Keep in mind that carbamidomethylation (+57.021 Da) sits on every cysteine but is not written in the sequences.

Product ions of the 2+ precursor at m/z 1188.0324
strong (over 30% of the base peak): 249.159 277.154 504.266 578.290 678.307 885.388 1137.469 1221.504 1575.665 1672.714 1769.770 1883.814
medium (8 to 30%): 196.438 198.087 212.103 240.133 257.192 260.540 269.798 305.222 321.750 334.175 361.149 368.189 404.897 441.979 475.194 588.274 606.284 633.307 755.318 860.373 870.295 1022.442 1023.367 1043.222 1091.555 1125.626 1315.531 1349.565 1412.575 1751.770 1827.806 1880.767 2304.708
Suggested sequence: LYGSAGGPPPEGAESEQDEKDEL
Certainty: probable
Chemical formula: C100H151N25O42; Explained intensity: 55%; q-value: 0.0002; Protein: Endoplasmic reticulum chaperone BIP (HSPA5, A0A671V0X6); Neutral mass: 2374.050 Da; Stretches of unproven order: L1-Y2, S4-A5, P10-E11, G12-A13, E14-D18, K20-L23
Matched peaks: internal GGP = 212.103, a2 = 249.159, b2 = 277.154, b3 = 334.175, y4 = 504.266, a7 = 578.290, b7-H2O = 588.274, b7 = 606.284, y5 = 633.307, y16^2 = 885.388, y10 = 1221.504, y12 = 1349.565, y14 = 1575.665, y15 = 1672.714, y16-H2O = 1751.770, y16 = 1769.770, y18 = 1883.814

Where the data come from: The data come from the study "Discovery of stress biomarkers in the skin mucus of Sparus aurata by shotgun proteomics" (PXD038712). Sample source (organism): Sparus aurata. Protease: trypsin. MS instrument: Q Exactive.